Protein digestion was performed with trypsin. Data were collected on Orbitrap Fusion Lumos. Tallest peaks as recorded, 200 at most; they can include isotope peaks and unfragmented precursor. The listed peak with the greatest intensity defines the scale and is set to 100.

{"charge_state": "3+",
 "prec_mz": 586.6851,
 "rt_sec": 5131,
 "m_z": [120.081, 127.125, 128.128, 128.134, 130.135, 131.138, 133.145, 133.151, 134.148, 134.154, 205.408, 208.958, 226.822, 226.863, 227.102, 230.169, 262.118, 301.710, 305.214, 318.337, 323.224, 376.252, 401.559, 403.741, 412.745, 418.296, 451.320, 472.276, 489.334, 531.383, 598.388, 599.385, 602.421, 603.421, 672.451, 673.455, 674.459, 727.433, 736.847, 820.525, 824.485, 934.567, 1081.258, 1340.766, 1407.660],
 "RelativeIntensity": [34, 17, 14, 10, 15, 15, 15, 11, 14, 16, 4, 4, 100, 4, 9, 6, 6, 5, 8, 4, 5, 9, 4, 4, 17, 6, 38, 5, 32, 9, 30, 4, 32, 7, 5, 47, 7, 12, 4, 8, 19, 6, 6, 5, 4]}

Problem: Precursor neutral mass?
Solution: M = (m/z − 1.00728) × 3 = 1757.033 Da.

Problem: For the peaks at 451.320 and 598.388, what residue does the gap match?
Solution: It works out to 147.068, which fits phenylalanine (F) (residue mass 147.068).

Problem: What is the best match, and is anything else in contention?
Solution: [+304.2071]-ALIAFNPEFK[+304.2071]
Certainty: very strong

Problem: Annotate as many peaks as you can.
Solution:
b4	673.455
y1	451.320
immonium F	120.081
b2	489.334
b3	602.421
y2	598.388
y4	824.485
reporter	127.125
y4²⁺	412.745
reporter	134.154
reporter	131.138
reporter	133.145
reporter	130.135
reporter	128.128
reporter	134.148
y3	727.433
reporter	133.151
reporter	128.134
b1	376.252
int. PE	227.102
cleaved tag	305.214
b5	820.525
b4 13C	674.459
b3 13C	603.421
int. FN	262.118
b6	934.567
y4-H2O²⁺	403.741

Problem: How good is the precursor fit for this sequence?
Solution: theoretical_mz=586.6864; error=-2.2 ppm.

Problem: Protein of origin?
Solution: Small ribosomal subunit protein uS9 (rpsI, Q6MQH4), residues 88 to 97.

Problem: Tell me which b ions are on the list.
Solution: b1, b2, b3, b4, b5 and b6.